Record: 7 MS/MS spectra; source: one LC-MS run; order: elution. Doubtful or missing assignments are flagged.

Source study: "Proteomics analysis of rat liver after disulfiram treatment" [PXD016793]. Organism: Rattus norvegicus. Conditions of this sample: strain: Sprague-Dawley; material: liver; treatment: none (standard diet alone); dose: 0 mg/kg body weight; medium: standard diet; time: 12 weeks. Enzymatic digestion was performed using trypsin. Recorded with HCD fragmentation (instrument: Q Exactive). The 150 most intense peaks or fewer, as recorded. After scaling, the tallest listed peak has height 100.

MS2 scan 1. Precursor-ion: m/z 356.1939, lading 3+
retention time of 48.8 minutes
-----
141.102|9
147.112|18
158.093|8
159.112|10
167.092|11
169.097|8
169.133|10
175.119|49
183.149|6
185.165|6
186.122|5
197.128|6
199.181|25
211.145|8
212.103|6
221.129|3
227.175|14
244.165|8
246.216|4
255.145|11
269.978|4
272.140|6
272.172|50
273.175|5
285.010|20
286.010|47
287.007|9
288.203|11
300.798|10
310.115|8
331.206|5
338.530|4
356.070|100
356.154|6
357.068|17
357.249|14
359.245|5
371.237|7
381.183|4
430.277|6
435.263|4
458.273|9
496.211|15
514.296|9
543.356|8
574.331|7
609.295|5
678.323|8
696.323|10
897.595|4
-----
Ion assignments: 175.119 [y1 +R], 272.172 [y2 +P], 371.237 [y3 +V], 186.122 [y3(2+)], 458.273 [y4 +S], 381.183 [b3 +SVH[Carbamidomethyl]], 496.211 [b4 +D], 609.295 [b5 +L], 696.323 [b6 +S], 158.093 [y1-NH3], 255.145 [y2-NH3], 221.129 [y4-NH3(2+)], 169.097 [b2-H2O], 678.323 [b6-H2O], 159.112 [a2], 169.133 [int(VP-CO)], 197.128 [int(VP)], 273.175 [y2 isotope]
Sequences that fit:
- SVH[Carbamidomethyl]DLSVPR (55%)
- [Carbamidomethyl]-SVHDLSVPR (20%)

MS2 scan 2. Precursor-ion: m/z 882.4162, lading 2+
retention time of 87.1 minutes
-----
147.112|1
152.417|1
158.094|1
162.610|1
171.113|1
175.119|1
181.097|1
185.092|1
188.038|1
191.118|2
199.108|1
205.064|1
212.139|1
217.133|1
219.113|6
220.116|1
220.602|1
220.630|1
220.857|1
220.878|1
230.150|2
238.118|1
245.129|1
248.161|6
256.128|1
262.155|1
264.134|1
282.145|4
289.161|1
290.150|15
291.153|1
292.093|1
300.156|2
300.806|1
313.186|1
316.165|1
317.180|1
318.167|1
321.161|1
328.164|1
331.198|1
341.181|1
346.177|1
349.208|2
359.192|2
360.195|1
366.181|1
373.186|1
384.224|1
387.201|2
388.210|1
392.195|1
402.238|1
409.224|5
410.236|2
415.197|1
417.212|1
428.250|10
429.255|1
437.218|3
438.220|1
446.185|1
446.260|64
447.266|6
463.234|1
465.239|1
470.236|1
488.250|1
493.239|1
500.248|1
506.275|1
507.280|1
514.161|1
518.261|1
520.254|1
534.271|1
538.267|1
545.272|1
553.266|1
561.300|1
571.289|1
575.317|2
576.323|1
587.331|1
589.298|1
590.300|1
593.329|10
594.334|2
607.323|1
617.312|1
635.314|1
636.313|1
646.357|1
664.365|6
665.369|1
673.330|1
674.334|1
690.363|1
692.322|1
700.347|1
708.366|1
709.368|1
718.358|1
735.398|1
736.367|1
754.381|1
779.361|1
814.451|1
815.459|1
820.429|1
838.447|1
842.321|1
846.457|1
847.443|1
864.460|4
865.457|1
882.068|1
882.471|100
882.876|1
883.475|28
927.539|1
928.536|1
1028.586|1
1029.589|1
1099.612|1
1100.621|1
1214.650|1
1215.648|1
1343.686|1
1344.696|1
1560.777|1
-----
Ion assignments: 175.119 [y1 +R], 289.161 [y2 +N], 587.331 [y5 +NAI], 814.451 [y7 +NL], 927.539 [y8 +L], 1028.586 [y9 +T], 1099.612 [y10 +A], 1214.650 [y11 +D], 1343.686 [y12 +E], 205.064 [b2 +GM[Oxidation]], 292.093 [b3 +S], 158.094 [y1-NH3], 815.459 [y7 isotope], 928.536 [y8 isotope], 1029.589 [y9 isotope], 1100.621 [y10 isotope], 1215.648 [y11 isotope], 1344.696 [y12 isotope]
Sequences that fit:
- GM[Oxidation]SEEDATLNLNAINR (80%)

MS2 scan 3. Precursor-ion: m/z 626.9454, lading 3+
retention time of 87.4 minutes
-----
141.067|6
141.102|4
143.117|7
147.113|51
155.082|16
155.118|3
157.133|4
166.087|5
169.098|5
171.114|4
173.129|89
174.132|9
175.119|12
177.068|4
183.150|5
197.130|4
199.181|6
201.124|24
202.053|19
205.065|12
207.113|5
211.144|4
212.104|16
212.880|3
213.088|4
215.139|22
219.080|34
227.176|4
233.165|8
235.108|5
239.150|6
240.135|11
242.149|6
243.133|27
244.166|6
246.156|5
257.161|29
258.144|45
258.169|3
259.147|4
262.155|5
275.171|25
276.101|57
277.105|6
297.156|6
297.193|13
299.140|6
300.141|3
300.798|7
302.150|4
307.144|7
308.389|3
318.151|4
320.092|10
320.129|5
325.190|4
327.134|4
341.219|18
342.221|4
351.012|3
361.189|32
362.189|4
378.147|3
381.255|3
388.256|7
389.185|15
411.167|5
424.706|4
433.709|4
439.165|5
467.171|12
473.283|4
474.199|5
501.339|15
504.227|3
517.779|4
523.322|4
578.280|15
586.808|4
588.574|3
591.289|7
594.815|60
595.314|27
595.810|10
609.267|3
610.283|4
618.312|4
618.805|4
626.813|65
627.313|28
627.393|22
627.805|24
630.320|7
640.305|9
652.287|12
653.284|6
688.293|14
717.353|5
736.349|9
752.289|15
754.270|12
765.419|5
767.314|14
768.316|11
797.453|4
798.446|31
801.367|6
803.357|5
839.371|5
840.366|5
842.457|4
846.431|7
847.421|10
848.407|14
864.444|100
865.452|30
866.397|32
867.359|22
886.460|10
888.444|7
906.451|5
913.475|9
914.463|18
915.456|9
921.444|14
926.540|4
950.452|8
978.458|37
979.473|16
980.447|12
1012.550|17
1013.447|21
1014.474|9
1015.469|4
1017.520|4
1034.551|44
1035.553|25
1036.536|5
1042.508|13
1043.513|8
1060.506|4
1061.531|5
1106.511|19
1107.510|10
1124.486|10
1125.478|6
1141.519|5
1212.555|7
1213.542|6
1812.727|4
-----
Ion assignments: 147.113 [y1 +K], 307.144 [y2 +C[Carbamidomethyl]], 467.171 [y3 +C[Carbamidomethyl]], 652.287 [y4 +K[Carbamidomethyl]], 767.314 [y5 +D], 866.397 [y6 +V], 1141.519 [y8 +QF], 1212.555 [y9 +A], 201.124 [b2 +TV], 1013.447 [b9], 1124.486 [y8-NH3], 173.129 [a2], 174.132 [a2 isotope], 768.316 [y5 isotope]
Sequences that fit:
- TVM[Oxidation]GDFAQFVDK[Carbamidomethyl]C[Carbamidomethyl]C[Carbamidomethyl]K (75%)

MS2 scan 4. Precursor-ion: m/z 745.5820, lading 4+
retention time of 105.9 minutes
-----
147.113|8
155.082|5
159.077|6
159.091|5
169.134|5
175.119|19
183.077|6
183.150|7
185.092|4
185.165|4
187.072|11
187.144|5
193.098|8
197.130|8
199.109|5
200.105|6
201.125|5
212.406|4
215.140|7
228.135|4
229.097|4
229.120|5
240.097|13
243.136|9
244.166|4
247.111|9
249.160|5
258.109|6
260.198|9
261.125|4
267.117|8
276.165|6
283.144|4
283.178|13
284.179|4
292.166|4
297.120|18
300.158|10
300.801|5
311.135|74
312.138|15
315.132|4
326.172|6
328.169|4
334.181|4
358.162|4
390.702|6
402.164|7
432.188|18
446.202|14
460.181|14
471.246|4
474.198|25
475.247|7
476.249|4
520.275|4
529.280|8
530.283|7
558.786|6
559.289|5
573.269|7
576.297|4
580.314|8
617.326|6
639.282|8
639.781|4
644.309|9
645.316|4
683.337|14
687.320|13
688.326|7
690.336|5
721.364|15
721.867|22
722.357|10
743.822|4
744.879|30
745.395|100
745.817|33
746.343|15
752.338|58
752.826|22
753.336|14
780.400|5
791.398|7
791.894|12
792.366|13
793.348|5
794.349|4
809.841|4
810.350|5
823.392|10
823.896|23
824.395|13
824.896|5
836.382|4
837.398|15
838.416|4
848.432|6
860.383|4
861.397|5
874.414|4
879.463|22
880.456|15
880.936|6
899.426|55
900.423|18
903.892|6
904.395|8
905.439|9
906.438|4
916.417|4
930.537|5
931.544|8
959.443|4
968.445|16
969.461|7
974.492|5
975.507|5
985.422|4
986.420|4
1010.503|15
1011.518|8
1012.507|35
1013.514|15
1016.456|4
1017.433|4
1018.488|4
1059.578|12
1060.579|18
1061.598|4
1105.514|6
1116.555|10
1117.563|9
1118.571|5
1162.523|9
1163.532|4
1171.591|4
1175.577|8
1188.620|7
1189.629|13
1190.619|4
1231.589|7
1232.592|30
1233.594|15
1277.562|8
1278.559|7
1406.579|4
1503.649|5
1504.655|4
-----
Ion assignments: 175.119 [y1 +R], 576.297 [y4 +C[Carbamidomethyl]IQ], 690.336 [y5 +N], 837.398 [y6 +F], 968.445 [y7 +M], 1105.514 [y8 +H], 1162.523 [y9 +G], 1277.562 [y10 +N[Deamidated]], 639.282 [y10(2+)], 1406.579 [y11 +E], 1503.649 [y12 +P], 752.338 [y12(2+)], 809.841 [y13(2+) +D], 860.383 [y14(2+) +T], 903.892 [y15(2+) +S], 985.422 [y16(2+) +Y], 292.166 [b2 +YK], 520.275 [b4 +VE], 683.337 [b5 +Y], 780.400 [b6 +P], 390.702 [b6(2+)], 879.463 [b7 +V], 1010.503 [b8 +M], 743.822 [y12-NH3(2+)], 328.169 [int(PVM)], 639.781 [y10(2+) isotope], 810.350 [y13(2+) isotope], 904.395 [y15(2+) isotope], 1163.532 [y9 isotope], 1278.559 [y10 isotope], 1504.655 [y12 isotope]
Sequences that fit:
- YKVEYPVMYSTDPEN[Deamidated]GHMFNC[Carbamidomethyl]IQR (98%)
Formula: C131H191N33O41S3
Calculated mass: 2978.3037 Da

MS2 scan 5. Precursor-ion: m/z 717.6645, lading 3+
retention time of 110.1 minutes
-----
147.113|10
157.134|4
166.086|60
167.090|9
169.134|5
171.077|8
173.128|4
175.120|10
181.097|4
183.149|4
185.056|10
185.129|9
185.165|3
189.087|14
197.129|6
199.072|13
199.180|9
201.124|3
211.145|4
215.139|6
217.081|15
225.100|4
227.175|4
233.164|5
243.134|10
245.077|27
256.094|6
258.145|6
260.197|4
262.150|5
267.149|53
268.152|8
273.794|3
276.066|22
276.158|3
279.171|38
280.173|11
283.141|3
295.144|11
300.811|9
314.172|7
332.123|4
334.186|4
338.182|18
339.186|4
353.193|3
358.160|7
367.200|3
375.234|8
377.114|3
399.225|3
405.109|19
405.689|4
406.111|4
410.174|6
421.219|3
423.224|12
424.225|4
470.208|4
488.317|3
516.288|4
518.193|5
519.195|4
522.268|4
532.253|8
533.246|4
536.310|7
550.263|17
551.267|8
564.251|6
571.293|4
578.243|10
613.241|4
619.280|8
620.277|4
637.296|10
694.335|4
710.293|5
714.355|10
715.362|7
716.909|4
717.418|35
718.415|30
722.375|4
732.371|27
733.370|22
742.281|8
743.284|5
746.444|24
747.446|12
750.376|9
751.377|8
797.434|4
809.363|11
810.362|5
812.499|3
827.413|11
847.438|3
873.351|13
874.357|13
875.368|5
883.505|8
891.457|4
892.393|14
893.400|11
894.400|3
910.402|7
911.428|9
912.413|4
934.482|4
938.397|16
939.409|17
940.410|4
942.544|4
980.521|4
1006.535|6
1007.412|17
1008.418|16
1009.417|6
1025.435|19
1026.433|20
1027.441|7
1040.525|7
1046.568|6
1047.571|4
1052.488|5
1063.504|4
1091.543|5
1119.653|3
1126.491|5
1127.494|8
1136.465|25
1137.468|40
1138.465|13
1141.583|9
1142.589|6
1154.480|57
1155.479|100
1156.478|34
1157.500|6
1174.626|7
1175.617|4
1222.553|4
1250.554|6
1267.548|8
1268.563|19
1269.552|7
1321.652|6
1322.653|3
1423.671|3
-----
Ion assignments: 147.113 [y1 +K], 276.158 [y2 +E], 423.224 [y3 +F], 536.310 [y4 +L], 746.444 [y6 +PL], 883.505 [y7 +H], 1046.568 [y8 +Y], 1174.626 [y10 +GA], 1321.652 [y11 +M[Oxidation]], 619.280 [y16(3+)], 295.144 [b2 +FF], 410.174 [b3 +D], 258.145 [y2-H2O], 267.149 [a2], 268.152 [a2 isotope], 424.225 [y3 isotope], 747.446 [y6 isotope], 1047.571 [y8 isotope], 1322.653 [y11 isotope]
Sequences that fit:
- FFDSAC[Carbamidomethyl]TM[Oxidation]GAYHPLLFEK selected as M+1 (90%)
Formula: C99H140N22O28S2
Calculated mass: 2148.9649 Da

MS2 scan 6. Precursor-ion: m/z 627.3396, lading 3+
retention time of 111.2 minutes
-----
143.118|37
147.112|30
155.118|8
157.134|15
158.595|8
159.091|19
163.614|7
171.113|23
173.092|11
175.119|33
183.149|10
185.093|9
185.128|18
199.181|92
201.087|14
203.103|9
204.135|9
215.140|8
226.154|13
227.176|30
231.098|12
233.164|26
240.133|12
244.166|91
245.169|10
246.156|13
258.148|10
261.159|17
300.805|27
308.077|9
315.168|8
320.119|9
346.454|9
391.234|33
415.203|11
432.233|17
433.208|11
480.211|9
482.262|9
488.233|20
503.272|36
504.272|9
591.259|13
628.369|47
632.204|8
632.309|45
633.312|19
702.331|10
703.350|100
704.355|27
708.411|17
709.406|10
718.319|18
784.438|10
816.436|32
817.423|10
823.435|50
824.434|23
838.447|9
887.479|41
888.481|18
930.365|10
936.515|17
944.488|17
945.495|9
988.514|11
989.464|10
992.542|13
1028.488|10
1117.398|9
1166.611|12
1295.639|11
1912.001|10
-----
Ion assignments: 147.112 [y1 +K], 244.166 [y2 +P], 391.234 [y3 +F], 708.411 [y6 +GFL], 823.435 [y7 +N[Deamidated]], 936.515 [y8 +I], 1166.611 [y10 +TE], 1295.639 [y11 +E], 227.176 [b2 +II], 944.488 [b8], 226.154 [y2-H2O], 199.181 [a2], 433.208 [int(IN[Deamidated]GF)], 488.233 [int(TEKE)], 245.169 [y2 isotope], 824.434 [y7 isotope], 945.495 [b8 isotope]
Sequences that fit:
- IITEKETEIN[Deamidated]GFLFPK (99%)
Formula: C88H138N18O27
Calculated mass: 1878.9979 Da

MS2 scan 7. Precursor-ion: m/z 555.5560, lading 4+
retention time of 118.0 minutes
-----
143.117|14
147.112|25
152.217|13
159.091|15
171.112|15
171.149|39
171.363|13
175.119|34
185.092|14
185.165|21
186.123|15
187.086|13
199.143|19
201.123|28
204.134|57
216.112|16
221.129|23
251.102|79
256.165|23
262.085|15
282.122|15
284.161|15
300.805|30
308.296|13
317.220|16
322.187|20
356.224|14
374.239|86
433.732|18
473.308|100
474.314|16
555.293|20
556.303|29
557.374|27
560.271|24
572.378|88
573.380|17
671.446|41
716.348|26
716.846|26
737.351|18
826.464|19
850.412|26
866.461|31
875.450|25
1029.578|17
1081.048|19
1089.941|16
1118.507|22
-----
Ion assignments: 147.112 [y1 +K], 204.134 [y2 +G], 317.220 [y3 +L], 374.239 [y4 +G], 473.308 [y5 +V], 572.378 [y6 +V], 671.446 [y7 +V], 826.464 [y16(2+)], 875.450 [b7], 186.123 [y2-H2O], 716.348 [b12-H2O(2+)], 256.165 [int(VVG)], 284.161 [int(PSV)], 474.314 [y5 isotope], 573.380 [y6 isotope], 716.846 [b12-H2O(2+) isotope]
Sequences that fit:
- RTFYGLHQDFPSVVVVGLGK (90%)
Formula: C104H159N27O27
Calculated mass: 2218.1899 Da